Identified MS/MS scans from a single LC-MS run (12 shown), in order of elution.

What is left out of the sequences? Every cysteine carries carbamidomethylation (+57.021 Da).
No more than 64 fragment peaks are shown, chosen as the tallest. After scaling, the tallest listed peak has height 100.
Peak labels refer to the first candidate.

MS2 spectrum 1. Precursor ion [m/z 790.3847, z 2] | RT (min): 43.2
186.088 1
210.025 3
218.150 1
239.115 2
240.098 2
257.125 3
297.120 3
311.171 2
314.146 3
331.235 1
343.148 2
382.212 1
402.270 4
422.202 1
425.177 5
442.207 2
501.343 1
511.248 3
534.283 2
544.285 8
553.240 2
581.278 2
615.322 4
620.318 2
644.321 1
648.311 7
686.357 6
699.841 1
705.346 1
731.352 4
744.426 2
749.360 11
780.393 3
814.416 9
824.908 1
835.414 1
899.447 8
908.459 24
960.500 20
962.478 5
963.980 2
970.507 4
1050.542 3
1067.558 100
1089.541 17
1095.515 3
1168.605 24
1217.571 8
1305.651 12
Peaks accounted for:
ion	m/z
y2	218.150
y3	331.235
y4	402.270
y5	501.343
y7	744.426
y9	960.500
y10	1089.541
b3-18	343.148
Peptide: LSCQESENEVALAK at M+2 0.90

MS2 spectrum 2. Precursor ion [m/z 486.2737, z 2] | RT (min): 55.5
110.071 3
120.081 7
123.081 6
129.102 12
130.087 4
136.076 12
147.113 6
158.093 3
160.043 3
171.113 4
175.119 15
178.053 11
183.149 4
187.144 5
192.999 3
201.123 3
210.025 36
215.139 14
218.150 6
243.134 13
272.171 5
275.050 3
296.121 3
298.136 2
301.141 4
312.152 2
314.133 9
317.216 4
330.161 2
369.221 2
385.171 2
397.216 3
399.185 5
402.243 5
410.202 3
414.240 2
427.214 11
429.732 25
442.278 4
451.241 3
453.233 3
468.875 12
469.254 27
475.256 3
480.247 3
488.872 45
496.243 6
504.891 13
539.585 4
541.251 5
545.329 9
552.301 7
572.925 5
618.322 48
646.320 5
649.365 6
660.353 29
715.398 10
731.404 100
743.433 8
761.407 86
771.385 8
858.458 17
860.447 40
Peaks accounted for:
ion	m/z
y1	147.113
y2	218.150
y3	317.216
y5	545.329
y6	660.353
y7	761.407
y8	858.458
y8^2	429.732
b4	427.214
y1-18	129.102
y1-17	130.087
y2-17	201.123
y4-18	414.240
a2	183.149
int PTD-18	296.121
int PTD	314.133
Peptide: LPTDLS(fo)VAK 0.90

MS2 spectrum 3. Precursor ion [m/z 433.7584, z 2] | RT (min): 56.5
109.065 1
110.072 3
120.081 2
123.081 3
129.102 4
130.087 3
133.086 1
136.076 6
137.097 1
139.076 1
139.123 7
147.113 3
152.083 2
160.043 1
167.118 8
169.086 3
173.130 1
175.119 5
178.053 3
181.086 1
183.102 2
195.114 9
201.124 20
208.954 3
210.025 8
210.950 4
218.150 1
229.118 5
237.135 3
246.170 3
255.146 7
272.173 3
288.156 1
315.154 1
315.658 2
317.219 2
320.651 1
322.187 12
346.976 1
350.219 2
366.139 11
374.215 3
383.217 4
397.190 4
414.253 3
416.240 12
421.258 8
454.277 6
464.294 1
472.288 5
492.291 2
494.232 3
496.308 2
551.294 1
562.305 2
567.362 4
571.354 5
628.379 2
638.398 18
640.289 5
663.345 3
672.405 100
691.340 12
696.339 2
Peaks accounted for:
ion	m/z
y1	147.113
y2	218.150
y3	317.219
y4	454.277
y5	567.362
y6	638.398
b2	229.118
y1-18	129.102
y1-17	130.087
a2	201.124
Imm-H	110.072
Peptide: DLALHVAK 0.90

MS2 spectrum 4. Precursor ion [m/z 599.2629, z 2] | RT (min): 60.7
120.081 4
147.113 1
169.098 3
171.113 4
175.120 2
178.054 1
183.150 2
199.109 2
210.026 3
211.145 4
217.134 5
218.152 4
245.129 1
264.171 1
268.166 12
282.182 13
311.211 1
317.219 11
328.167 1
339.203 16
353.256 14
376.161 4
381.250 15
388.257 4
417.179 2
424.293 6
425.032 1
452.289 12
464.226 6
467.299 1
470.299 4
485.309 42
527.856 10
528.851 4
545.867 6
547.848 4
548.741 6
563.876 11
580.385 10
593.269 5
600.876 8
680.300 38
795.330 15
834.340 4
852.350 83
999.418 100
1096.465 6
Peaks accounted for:
ion	m/z
y1	175.120
y3	464.226
y4	593.269
y5	680.300
y6	795.330
y7	852.350
y8	999.418
y9	1096.465
y9^2	548.741
b2	199.109
y2-17	376.161
y7-18	834.340
b3-18	328.167
a2	171.113
int PF-28	217.134
int PF	245.129
int PFGD	417.179
Imm-F	120.081
Peptide: TPFGDSEAW(diox)R 0.90

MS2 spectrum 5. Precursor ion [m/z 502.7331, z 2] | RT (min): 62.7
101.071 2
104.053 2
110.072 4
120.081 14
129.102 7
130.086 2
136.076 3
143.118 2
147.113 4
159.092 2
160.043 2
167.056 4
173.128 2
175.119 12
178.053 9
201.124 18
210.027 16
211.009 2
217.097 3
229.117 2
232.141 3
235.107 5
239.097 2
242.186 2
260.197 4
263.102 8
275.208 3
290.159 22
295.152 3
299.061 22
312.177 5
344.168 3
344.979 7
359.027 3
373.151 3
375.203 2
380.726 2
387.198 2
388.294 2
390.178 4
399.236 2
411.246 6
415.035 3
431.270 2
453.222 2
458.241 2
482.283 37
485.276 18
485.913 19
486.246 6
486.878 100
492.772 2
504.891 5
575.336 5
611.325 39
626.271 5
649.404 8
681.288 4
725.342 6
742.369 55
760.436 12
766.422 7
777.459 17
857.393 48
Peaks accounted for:
ion	m/z
y1	175.119
y2	312.177
y3	411.246
y4	482.283
y5	611.325
y6	742.369
y7	857.393
b2	263.102
y2-17	295.152
y6-17	725.342
a2	235.107
Imm-M	104.053
Imm-H	110.072
Imm-F	120.081
Peptide: FDMEAVHR 0.99

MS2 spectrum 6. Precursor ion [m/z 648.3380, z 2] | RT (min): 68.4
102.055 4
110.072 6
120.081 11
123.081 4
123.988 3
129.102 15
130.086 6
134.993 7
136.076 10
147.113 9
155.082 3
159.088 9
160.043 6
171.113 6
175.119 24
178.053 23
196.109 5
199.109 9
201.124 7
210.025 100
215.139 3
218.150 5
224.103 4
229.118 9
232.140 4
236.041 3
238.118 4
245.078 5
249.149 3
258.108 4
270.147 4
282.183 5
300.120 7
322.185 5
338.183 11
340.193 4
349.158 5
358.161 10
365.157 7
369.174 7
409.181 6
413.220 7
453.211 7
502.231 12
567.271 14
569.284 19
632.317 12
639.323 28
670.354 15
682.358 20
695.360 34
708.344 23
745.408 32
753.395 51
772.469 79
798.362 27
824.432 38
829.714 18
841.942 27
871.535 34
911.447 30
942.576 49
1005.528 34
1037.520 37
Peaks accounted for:
ion	m/z
y1	175.119
y2	232.140
y5	569.284
y6	682.358
y7	753.395
y8	824.432
b2	229.118
b3	358.161
a2	201.124
precursor-17^2	639.323
int LAH	322.185
Imm-E	102.055
Imm-H	110.072
Peptide: IDELAALAHEGR at M+1 0.90

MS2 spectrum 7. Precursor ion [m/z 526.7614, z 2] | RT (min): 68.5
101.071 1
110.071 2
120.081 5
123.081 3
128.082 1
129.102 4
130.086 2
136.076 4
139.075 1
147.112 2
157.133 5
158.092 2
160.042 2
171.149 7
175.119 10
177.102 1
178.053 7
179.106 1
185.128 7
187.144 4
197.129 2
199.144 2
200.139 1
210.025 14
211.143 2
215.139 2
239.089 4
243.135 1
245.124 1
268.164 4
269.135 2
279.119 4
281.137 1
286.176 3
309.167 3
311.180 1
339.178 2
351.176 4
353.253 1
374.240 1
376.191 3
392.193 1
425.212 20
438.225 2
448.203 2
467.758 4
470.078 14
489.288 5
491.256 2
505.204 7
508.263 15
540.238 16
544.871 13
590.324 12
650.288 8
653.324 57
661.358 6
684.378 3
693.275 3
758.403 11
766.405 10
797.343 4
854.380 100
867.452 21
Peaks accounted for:
ion	m/z
y1	175.119
y4	650.288
y6	854.380
b2	199.144
y1-17	158.092
y3-17	505.204
a2	171.149
Imm-Q	101.071
Imm-F	120.081
Peptide: VVGFQW(diox)ER 0.90

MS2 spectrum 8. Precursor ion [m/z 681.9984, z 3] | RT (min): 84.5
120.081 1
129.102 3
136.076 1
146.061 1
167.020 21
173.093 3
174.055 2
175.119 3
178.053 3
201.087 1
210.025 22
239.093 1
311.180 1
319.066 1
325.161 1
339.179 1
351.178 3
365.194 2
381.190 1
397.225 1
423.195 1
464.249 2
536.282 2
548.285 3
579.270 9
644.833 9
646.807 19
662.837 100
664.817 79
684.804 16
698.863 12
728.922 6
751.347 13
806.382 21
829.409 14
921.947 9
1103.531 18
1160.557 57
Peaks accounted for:
ion	m/z
y1	175.119
y4	548.285
y6	806.382
y9	1103.531
y10	1160.557
y11^2	644.833
y16^2	829.409
y19^2	921.947
b2	201.087
y12-17^2	664.817
a2	173.093
Peptide: AEGGAGPSAGKGPSIEELMER at M+1 0.90

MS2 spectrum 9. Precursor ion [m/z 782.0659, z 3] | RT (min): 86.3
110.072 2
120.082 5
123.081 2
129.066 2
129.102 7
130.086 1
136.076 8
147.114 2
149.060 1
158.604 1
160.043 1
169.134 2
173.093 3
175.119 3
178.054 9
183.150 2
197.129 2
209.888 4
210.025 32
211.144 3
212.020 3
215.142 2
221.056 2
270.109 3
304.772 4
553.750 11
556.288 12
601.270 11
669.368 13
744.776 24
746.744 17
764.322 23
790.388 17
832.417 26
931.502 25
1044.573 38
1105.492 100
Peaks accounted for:
ion	m/z
y1	147.114
y6	669.368
y7	832.417
y8	931.502
y9	1044.573
b5	556.288
b7	790.388
b10	1105.492
y1-18	129.102
y1-17	130.086
int PL-28	183.150
int PL	211.144
Imm-H	110.072
Imm-Y	136.076
Peptide: YLAAHYAAEDPPLVYINHSAK at M+1 0.90

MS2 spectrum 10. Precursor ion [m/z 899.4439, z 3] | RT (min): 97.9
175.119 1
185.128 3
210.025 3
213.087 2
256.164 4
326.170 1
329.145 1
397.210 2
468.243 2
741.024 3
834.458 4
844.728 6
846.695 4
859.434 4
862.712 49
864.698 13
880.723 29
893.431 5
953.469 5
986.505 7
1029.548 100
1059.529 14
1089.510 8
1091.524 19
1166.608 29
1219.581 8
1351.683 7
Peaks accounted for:
ion	m/z
y1	175.119
y10	1029.548
y11	1166.608
y17^2	893.431
y21^2	1091.524
b2	185.128
b3	256.164
y21-64^2	1059.529
int PD	213.087
int PDL	326.170
int AAGE	329.145
int PDLA	397.210
int PDLAA	468.243
Peptide: LAAAGEPDLAAGCM(ox)ALHPGLVCTGVAR at M+2 0.90

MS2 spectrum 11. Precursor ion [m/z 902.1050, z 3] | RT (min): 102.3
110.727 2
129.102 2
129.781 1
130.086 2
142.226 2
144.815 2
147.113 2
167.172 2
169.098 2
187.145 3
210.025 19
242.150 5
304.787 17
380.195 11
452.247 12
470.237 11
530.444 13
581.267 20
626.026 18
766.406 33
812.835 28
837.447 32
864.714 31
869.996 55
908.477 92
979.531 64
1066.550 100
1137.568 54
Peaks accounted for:
ion	m/z
y1	147.113
y4	452.247
y7	766.406
y8	837.447
y9	908.477
y10	979.531
y11	1066.550
y12	1137.568
y1-18	129.102
y1-17	130.086
b5-18	380.195
b8-18	581.267
int GLA	242.150
Peptide: GGPSVGGSPGAGGAGGGESGLASAAASNLGTFK at M+1 0.90

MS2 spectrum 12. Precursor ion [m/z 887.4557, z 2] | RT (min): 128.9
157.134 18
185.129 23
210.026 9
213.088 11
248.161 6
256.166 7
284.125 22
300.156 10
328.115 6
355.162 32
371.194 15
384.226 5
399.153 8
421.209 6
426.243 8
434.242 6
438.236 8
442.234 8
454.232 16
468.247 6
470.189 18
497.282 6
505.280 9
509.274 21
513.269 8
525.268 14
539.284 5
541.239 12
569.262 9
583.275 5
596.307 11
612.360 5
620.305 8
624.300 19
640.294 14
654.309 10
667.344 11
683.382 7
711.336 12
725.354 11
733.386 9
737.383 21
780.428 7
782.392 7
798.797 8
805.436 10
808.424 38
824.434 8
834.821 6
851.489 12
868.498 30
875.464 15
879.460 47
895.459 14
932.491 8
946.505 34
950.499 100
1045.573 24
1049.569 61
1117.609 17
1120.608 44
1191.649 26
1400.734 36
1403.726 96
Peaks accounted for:
ion	m/z
y2	248.161
y3	438.236
y4	509.274
y5	624.300
y6	737.383
y7	808.424
y8	879.460
y9	950.499
y10	1049.569
y11	1120.608
y12	1191.649
y14	1403.726
b2	185.129
b3	256.166
b4	371.194
b5	468.247
b6	583.275
b7	654.309
b8	725.354
b10	895.459
y3-17	421.209
y9-18	932.491
a2	157.134
int DP	213.088
int ADP	284.125
int LAD	300.156
int DPD	328.115
int PDAA	355.162
int ADPD	399.153
int PDAAV	454.232
int PDAAVA	525.268
Peptide: ALADPDAAVAAALDAW(kyn)TK 0.90

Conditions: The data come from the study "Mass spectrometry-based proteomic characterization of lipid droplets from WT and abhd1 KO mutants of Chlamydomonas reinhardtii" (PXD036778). The specimen is from Chlamydomonas reinhardtii. Sample details: material: isolated lipid droplets; treatment: nitrogen starvation; genotype: abhd1-2 knockout. The digesting enzyme was trypsin. MS used: Q Exactive HF.